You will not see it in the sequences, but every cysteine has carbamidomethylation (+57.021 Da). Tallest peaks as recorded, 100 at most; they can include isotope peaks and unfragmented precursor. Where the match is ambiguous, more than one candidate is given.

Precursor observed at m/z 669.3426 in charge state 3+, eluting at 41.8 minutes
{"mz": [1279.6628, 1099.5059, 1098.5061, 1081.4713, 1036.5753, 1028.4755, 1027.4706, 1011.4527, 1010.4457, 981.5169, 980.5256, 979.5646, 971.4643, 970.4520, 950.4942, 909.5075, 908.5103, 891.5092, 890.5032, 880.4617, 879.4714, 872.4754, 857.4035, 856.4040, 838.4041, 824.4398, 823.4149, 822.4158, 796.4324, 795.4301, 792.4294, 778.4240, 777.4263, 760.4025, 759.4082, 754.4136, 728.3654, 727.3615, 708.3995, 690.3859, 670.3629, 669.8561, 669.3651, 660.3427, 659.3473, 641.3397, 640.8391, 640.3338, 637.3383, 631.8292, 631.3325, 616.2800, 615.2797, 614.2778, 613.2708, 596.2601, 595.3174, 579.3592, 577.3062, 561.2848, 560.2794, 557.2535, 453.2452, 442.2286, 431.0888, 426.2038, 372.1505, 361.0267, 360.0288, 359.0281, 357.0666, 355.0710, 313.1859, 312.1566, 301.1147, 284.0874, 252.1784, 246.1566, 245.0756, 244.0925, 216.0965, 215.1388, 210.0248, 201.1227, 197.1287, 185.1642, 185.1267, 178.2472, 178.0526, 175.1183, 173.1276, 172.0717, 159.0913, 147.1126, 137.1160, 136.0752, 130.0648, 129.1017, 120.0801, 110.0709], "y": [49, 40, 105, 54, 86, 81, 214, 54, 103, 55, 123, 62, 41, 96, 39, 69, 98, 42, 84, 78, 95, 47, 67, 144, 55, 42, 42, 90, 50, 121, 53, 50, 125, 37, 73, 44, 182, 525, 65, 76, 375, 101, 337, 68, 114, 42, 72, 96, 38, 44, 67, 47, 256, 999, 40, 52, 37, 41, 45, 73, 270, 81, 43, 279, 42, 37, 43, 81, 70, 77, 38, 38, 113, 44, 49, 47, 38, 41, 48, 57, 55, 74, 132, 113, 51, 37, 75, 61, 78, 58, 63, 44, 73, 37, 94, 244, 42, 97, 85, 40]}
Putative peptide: ESLK[+8.0142]ELSLAGNELGDEGAR[+10.0083]
Certainty: high
Modifications: a heavy SILAC label on K4 and a heavy SILAC label on R19 | Matched intensity: 57% | Bond coverage: 13 of 18 | Species: Homo sapiens | Residues the ladder does not order: E1-E5, G17-A18
Peak identities:
172.0717,int GN
173.1276,int SL-CO
185.1267,y1+
201.1227,int SL
216.0965,int NE-CO
244.0925,int NE
245.0756,int DE
301.1147,int GNE
312.1566,b3-H2O+
313.1859,y3+
372.1505,int AGNE
442.2286,y4+
557.2535,y5+
577.3062,b5-H2O+
595.3174,b5+
596.2601,y6-H2O+
614.2778,y6+
615.2797,y6+ M+1
616.2800,y6+ M+2
631.3325,b12-H2O++
631.8292,b12-H2O++ M+1
640.3338,b12++
640.8391,b12++ M+1
641.3397,b12++ M+2
690.3859,b6-H2O+
708.3995,b6+
727.3615,y7+
728.3654,y7+ M+1
777.4263,b7-H2O+
778.4240,b7-H2O+ M+1
795.4301,b7+
796.4324,b7+ M+1
856.4040,y8+
857.4035,y8+ M+1
890.5032,b8-H2O+
891.5092,b8-H2O+ M+1
908.5103,b8+
909.5075,b8+ M+1
970.4520,y9+
979.5646,b9+
1010.4457,y10-NH3+
1011.4527,y10-NH3+ M+1
1027.4706,y10+
1028.4755,y10+ M+1
1036.5753,b10+
1081.4713,y11-NH3+
1098.5061,y11+
1099.5059,y11+ M+1
1279.6628,b12+

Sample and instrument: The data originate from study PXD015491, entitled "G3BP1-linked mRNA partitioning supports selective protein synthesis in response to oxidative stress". Organism of origin: Homo sapiens. The study asks how the stress granule nucleator G3BP1 partitions mRNAs and proteins under arsenite-induced oxidative stress in prostate cancer PC-3 cells. For proteomics, APEX proximity labelling compared heavy SILAC cells expressing APEX-G3BP1 with light SILAC cells expressing empty APEX vector, with or without arsenite. Biotinylated proteins were pulled down with streptavidin and the light and heavy samples were mixed per run. Sample conditions: strain: PC-3; material: cells; extract: streptavidin pull-down of APEX-biotinylated proteins; silac mix: light empty-vector APEX control and heavy APEX-G3BP1. Proteolysis was carried out with trypsin. MS/MS on Orbitrap Fusion Lumos, fragmentation by HCD.